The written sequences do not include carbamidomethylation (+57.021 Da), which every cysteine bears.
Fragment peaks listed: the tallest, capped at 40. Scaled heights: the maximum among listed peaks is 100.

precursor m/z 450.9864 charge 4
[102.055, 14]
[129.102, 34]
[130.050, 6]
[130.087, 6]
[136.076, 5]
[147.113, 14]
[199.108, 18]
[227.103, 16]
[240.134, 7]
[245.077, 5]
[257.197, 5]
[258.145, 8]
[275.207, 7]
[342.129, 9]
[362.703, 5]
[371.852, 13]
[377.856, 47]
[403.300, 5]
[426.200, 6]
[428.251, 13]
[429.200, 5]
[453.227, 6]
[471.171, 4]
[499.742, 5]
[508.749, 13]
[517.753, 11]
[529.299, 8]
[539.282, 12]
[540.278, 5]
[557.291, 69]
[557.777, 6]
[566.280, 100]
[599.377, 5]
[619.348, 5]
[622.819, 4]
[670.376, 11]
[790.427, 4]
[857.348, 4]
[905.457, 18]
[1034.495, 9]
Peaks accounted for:
ion	m/z
y1	147.113
y2	275.207
y3	403.300
y6	790.427
y7	905.457
y7++	453.227
y8	1034.495
y8++	517.753
y9++	566.280
y9+++	377.856
y10++	622.819
b2	258.145
b4	428.251
b5	557.291
b6	670.376
y1-H2O	129.102
y1-NH3	130.087
y2-H2O	257.197
y8-H2O++	508.749
b2-H2O	240.134
b5-H2O	539.282
a5	529.299
PE-CO internal	199.108
PE internal	227.103
ED internal	245.077
PED internal	342.129
EGLE internal	429.200
PEDE internal	471.171
imm(E)	102.055
Peptide call: KEGLELPEDEEEKKK
Estimated probability: 0.99
Alternative assignments: n/a
Matched intensity: 88%
Bond coverage: 10 of 14
Observed mass: 1799.916 Da

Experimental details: Species sampled: Homo sapiens. The data were collected using HCD fragmentation.